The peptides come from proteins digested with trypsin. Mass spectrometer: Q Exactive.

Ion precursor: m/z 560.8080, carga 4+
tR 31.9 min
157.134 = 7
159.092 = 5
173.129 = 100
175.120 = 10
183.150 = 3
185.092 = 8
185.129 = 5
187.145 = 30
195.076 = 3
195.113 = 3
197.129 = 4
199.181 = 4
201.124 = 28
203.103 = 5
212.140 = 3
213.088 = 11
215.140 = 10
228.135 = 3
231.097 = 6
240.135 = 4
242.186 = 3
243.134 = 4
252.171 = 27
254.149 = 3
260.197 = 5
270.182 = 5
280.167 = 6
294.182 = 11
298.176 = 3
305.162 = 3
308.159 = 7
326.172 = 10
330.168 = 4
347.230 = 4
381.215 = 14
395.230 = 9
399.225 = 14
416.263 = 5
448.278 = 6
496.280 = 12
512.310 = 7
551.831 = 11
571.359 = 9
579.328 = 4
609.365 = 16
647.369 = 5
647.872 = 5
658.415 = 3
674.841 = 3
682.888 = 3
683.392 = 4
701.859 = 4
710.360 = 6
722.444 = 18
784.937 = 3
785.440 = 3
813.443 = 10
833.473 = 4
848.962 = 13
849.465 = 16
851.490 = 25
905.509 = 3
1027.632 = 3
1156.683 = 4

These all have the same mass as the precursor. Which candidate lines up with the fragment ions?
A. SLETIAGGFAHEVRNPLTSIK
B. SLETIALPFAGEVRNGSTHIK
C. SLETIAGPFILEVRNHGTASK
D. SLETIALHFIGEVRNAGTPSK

A; SLETIAGGFAHEVRNPLTSIK.

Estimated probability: 0.99
Annotated peaks: 173.129 -> a2; 201.124 -> b2; 849.465 -> y16++ M+1; 399.225 -> PLTS internal; 848.962 -> y16++; 813.443 -> y15++; 512.310 -> PLTSI internal; 448.278 -> y4; 260.197 -> y2; 647.872 -> y11++ M+1; 647.369 -> y11++; 347.230 -> y3; 683.392 -> y12++ M+1; 330.168 -> b3; 1156.683 -> y10; 242.186 -> y2-H2O; 785.440 -> y14++ M+1; 682.888 -> y12++; 658.415 -> y6; 1027.632 -> y9; 905.509 -> y17++; 784.937 -> y14++